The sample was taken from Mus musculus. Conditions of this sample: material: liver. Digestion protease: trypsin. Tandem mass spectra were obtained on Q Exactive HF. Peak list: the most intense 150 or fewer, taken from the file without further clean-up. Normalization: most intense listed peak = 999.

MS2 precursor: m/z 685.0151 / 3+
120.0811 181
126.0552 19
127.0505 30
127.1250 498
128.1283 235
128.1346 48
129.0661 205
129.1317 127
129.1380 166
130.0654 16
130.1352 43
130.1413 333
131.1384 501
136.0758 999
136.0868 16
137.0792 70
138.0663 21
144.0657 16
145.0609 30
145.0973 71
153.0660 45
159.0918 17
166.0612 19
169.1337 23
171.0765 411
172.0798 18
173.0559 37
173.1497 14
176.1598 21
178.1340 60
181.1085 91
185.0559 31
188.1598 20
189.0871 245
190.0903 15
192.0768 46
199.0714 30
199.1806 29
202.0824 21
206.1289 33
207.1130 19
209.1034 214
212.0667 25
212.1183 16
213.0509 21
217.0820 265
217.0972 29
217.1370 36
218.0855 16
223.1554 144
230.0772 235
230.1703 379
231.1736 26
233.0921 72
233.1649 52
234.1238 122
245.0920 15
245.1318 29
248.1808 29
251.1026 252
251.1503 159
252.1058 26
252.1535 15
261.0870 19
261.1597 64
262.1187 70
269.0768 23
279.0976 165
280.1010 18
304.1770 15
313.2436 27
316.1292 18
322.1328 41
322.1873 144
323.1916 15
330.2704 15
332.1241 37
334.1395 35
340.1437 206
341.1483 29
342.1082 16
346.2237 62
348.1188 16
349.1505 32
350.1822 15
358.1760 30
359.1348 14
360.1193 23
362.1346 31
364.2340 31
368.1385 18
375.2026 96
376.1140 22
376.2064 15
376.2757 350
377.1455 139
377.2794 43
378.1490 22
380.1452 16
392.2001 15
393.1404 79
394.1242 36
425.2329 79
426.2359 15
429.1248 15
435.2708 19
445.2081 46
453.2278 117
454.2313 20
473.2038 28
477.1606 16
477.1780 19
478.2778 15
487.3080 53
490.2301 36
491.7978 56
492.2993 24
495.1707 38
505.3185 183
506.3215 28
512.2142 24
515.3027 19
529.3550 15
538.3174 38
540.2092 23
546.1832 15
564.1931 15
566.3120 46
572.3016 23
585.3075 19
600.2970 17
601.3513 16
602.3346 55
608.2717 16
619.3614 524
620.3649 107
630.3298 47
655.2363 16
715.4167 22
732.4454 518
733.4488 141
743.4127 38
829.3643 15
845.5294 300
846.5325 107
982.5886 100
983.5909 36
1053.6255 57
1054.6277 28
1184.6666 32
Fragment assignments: 376.2757: y1; 505.3185: y2; 619.3614: y3; 732.4454: y4; 845.5294: y5; 982.5886: y6; 491.7978: y6^2; 1053.6255: y7; 1184.6666: y8; 217.0820: b2; 380.1452: b3; 495.1707: b4; 487.3080: y2-H2O; 601.3513: y3-H2O; 602.3346: y3-NH3; 715.4167: y4-NH3; 199.0714: b2-H2O; 362.1346: b3-H2O; 477.1606: b4-H2O; 189.0871: a2; 181.1085: AH-CO internal; 202.0824: DN-CO internal; 209.1034: AH internal; 217.1370: LM-CO internal; 223.1554: HL-CO internal; 230.0772: DN internal; 233.1649: FL-CO internal; 234.1238: NF-CO internal; 245.1318: LM internal; 251.1026: DY-CO internal; 251.1503: HL internal; 261.1597: FL internal; 262.1187: NF internal; 279.0976: DY internal; 322.1873: AHL internal; 340.1437: MAH internal; 364.2340: HLI internal; 375.2026: NFL internal; 377.1455: DNF internal; 392.2001: FLM internal; 393.1404: YDN internal; 394.1242: DYD internal; 435.2708: AHLI internal; 453.2278: LMAH internal; 478.2778: HLIN internal; 490.2301: DNFL internal; 540.2092: YDNF internal; 120.0811: immonium F; 136.0758: immonium Y; 230.1703: cleaved tag; 127.1250: tag reporter; 128.1283: tag reporter; 128.1346: tag reporter; 129.1317: tag reporter; 129.1380: tag reporter; 130.1352: tag reporter; 130.1413: tag reporter; 131.1384: tag reporter; 137.0792: immonium Y M+1; 190.0903: a2 M+1; 218.0855: b2 M+1; 231.1736: cleaved tag M+1; 252.1058: DY-CO internal M+1; 252.1535: HL internal M+1; 280.1010: DY internal M+1; 323.1916: AHL internal M+1; 341.1483: MAH internal M+1; 376.2064: NFL internal M+1; 377.2794: y1 M+1; 378.1490: DNF internal M+1; 454.2313: LMAH internal M+1; 492.2993: y6^2 M+1; 506.3215: y2 M+1; 620.3649: y3 M+1; 733.4488: y4 M+1; 846.5325: y5 M+1; 983.5909: y6 M+1; 1054.6277: y7 M+1
Interpretation: TDYDNFLMAHLINEK[+229.1629] - 99%
Modifications: a TMT 6/10/11-plex tag on K15
Chemical formula: C89[13C]4H142N21[15N]O28S
Theoretical neutral mass: 2052.0189 Da
Residues the ladder does not order: T1-D2, N5-L7